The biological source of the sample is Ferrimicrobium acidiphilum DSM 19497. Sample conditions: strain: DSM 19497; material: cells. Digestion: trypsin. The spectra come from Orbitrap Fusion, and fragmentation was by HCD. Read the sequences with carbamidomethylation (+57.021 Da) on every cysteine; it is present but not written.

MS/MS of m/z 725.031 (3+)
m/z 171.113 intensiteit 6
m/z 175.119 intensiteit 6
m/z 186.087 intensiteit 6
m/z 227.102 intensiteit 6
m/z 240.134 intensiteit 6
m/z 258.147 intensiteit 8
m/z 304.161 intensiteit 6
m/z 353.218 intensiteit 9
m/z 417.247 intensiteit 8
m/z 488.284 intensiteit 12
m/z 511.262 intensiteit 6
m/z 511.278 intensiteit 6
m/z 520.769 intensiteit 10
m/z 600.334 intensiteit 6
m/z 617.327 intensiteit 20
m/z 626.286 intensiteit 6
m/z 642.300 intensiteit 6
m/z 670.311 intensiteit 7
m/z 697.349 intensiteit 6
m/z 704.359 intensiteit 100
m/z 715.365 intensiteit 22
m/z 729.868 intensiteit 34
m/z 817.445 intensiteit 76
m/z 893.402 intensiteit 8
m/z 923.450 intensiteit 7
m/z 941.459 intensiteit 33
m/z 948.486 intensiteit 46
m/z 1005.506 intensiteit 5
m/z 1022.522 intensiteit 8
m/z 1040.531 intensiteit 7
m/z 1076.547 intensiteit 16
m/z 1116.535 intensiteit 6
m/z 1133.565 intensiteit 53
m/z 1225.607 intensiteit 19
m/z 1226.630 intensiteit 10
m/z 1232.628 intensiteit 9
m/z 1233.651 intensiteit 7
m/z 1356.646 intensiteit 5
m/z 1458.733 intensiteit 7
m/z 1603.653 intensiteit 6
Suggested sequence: VASISAADPEVGQMISEAIER (very strong)
Calculated mass: 2172.0732 Da
Share of listed intensity explained: 88%
Specificity: one end was not made by the enzyme
Ions assigned: y1 +R (175.119), y2 +E (304.161), y3 +I (417.247), y4 +A (488.284), y5 +E (617.327), y6 +S (704.359), y7 +I (817.445), y8 +M (948.486), y9 +Q (1076.547), y10 +G (1133.565), y11 +V (1232.628), y13 +PE (1458.733), y13++ (729.868), b2 +VA (171.113), b3 +S (258.147), b7 (600.334), b8 +D (715.365), b10 +PE (941.459), b11 +V (1040.531), b13 +GQ (1225.607), b14 +M (1356.646), y10-NH3 (1116.535), b3-H2O (240.134), b4-H2O (353.218), b8-H2O (697.349), b10-H2O (923.450), b11-H2O (1022.522), int GQ (186.087), int PE (227.102)